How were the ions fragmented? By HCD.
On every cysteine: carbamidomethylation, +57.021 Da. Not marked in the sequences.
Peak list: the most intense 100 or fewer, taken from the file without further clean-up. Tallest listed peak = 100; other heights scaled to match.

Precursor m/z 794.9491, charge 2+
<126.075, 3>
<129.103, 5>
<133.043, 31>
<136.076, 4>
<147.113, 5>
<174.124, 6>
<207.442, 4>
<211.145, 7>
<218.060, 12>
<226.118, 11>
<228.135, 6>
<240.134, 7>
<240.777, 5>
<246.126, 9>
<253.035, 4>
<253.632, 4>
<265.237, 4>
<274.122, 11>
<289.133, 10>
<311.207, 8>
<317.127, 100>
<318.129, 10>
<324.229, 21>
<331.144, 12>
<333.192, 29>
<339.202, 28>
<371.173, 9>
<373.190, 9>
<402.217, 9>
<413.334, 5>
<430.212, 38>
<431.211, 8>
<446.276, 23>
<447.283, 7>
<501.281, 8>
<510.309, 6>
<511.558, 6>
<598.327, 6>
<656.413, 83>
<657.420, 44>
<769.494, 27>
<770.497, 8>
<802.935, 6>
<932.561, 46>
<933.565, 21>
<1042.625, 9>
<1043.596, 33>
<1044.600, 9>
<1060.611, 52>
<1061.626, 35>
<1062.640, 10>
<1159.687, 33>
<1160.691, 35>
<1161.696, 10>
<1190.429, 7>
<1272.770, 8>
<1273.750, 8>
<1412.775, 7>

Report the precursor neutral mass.
Take the m/z, subtract 1.00728, multiply what remains by 2, and you get 1587.884 Da.

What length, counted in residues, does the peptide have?
13 amino acid residues.

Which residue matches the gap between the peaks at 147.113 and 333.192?
Measured gap 186.079 versus residue mass 186.079: a match to tryptophan (W).

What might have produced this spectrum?
VGCLVQYLPLLWK, very high, 99%

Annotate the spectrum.
b3 (317.127); y5 (656.413); y8 (1060.611); y7 (932.561); y5 isotope (657.420); b4 (430.212); y9 isotope (1160.691); y8-NH3 (1043.596); y9 (1159.687); imm C(cam) (133.043); y2 (333.192); y6 (769.494); y3 (446.276); internal-LPL (324.229); y7 isotope (933.565); internal-GCL (331.144); internal-GC (218.060); internal-CL (274.122); y9 2nd isotope (1161.696); b3 isotope (318.129); a3 (289.133); a4 (402.217); y8-NH3 isotope (1044.600); internal-CLV (373.190); internal-CL-CO (246.126); y10 (1272.770); y6 isotope (770.497); b4 isotope (431.211); internal-LP (211.145); y3 isotope (447.283); internal-VQ (228.135); internal-PLLW (510.309); y1 (147.113); a2 (129.103); imm Y (136.076)

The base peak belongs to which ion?
mz=317.127; ion=b3; description=the first 3 residues (VGC), charge 1+

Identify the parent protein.
Importin-11 (IPO11, Q9UI26), residues 599 to 611.